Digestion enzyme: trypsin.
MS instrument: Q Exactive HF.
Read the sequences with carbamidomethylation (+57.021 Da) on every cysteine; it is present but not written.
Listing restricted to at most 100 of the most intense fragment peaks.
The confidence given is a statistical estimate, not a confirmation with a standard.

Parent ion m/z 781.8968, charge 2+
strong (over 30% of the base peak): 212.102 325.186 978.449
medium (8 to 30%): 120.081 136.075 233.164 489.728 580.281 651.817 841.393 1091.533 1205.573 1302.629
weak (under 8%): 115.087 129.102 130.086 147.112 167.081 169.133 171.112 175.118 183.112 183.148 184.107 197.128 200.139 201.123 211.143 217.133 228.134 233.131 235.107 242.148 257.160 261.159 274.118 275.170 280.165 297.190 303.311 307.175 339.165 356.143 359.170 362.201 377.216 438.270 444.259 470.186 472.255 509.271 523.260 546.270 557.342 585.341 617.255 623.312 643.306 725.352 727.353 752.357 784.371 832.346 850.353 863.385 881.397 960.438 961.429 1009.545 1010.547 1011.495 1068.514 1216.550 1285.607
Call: IFPNLPEENFSQK - 99%
PTMs: none | Elemental formula: C72H107N17O22 | Monoisotopic mass: 1561.7777 Da | Mass error: +0.9 ppm | Cleavages seen: 12 of 12 | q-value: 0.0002 | Neutral mass: 1561.779 Da | Stretches of unproven order: none
Identified fragments:
* 147.112 = y1
* 275.170 = y2
* 362.201 = y3
* 509.271 = y4
* 623.312 = y5
* 752.357 = y6
* 881.397 = y7
* 978.449 = y8
* 489.728 = y8^2
* 1091.533 = y9
* 546.270 = y9^2
* 1205.573 = y10
* 1302.629 = y11
* 651.817 = y11^2
* 725.352 = y12^2
* 261.159 = b2
* 472.255 = b4
* 585.341 = b5
* 129.102 = y1-18
* 130.086 = y1-17
* 257.160 = y2-18
* 863.385 = y7-18
* 960.438 = y8-18
* 961.429 = y8-17
* 1285.607 = y11-17
* 643.306 = y11-17^2
* 233.164 = a2
* 444.259 = a4
* 557.342 = a5
* 183.148 = internal-LP-28
* 184.107 = internal-PN-28
* 200.139 = internal-NL-28
* 211.143 = internal-LP
* 212.102 = internal-PN
* 228.134 = internal-NL
* 235.107 = internal-FS
* 325.186 = internal-PNL
* 356.143 = internal-PEE
* 359.170 = internal-FPN
* 470.186 = internal-PEEN
* 617.255 = internal-PEENF
* 120.081 = imm. F